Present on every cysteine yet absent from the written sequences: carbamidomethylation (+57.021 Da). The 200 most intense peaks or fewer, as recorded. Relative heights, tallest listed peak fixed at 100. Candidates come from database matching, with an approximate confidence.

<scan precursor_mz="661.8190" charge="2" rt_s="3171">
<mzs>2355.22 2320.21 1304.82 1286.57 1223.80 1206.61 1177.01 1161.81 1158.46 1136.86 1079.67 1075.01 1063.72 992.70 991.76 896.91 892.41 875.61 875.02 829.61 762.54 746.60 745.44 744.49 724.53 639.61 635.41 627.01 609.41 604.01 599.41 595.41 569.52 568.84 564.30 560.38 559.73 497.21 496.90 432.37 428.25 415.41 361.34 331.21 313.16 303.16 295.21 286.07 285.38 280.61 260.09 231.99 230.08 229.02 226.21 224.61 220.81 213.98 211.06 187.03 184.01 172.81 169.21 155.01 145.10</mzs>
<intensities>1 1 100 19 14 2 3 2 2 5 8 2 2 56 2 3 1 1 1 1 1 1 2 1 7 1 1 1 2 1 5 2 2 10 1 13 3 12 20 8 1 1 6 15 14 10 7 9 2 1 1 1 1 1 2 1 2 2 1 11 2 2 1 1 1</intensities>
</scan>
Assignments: [(187.03, "b2"), (303.16, "a4"), (313.16, "b4-H2O"), (331.21, "b4"), (361.34, "y3"), (432.37, "y4"), (496.90, "y9^2"), (559.73, "y11-H2O^2"), (568.84, "y11^2"), (599.41, "b7"), (724.53, "y6"), (762.54, "b8"), (992.70, "y9"), (1079.67, "y10"), (1136.86, "y11"), (1158.46, "b12-H2O"), (1223.80, "y12")]
First choice: VSGSPGNYEATIK
Confidence in the match: 99%
Elemental formula: C57H91N15O21
Calculated mass: 1321.6514 Da
Precursor mass error: -21.1 ppm
Cleavages seen: 8 of 12
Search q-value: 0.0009
Taxon: Desulfonema limicola
Measured neutral mass: 1321.623 Da
Residues the ladder does not order: P5-N7, T11-K13

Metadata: In terms of species, the sample is from Desulfonema limicola str. Jadebusen. Digestion: trypsin. Spectrometer: Bruker Daltonics amaZon series. Fragments were measured at unit resolution, so match them within 0.5 m/z.